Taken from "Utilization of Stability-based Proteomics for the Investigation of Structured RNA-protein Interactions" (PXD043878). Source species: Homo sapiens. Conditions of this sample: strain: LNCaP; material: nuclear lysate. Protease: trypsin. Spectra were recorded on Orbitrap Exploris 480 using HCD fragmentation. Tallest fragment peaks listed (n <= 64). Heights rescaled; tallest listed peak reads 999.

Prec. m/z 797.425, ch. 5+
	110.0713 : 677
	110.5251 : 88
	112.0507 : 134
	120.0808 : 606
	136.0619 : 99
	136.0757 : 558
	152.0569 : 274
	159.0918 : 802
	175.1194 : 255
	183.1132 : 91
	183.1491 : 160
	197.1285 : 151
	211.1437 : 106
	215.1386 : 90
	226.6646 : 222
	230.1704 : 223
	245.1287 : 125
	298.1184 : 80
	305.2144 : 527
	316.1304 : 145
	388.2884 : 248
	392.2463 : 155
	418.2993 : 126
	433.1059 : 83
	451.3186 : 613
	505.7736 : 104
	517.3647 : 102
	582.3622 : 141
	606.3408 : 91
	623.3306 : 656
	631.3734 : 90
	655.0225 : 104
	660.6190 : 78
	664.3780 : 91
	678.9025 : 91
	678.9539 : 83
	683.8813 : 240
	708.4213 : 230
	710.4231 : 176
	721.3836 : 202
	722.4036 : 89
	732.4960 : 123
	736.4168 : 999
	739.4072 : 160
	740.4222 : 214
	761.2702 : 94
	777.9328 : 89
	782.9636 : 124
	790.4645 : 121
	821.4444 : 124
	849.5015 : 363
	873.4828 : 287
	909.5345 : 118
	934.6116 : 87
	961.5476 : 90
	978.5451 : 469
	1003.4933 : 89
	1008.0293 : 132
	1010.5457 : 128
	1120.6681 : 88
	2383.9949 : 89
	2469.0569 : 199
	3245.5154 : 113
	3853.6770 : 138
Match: (+304.21)-SSSGLLEWESK(+304.21)SDALETLGFLNHYQMK(+304.21) (confidence 0.99)
Mods: a TMTpro tag on the N-terminus, a TMTpro tag on K11 and a TMTpro tag on K27
Molecular formula: C160[13C]21H283N37[15N]6O54S
Explained intensity: 62%
Source protein: Heterogeneous nuclear ribonucleoprotein L (HNRNPL, P14866)
Location: 542-568
Protein's organism: Homo sapiens
Peaks accounted for: b5 (736.4168); imm(W) (159.0918); imm(H) (110.0713); b4 (623.3306); y1 (451.3186); imm(F) (120.0808); imm(Y) (136.0757); cleaved tag (305.2144); b7 (978.5451); b6 (849.5015); y4 (873.4828); a5 (708.4213); y9 2+ (721.3836); y3 (710.4231); b1 (392.2463); internal TL-H2O (197.1285); internal EW (316.1304); y2 (582.3622); b13 2+ (1008.0293); y5 (1010.5457); y5 2+ (505.7736); internal TL (215.1386); internal SK(+304.21)SD (722.4036); y10 2+ (777.9328); internal EW-H2O (298.1184)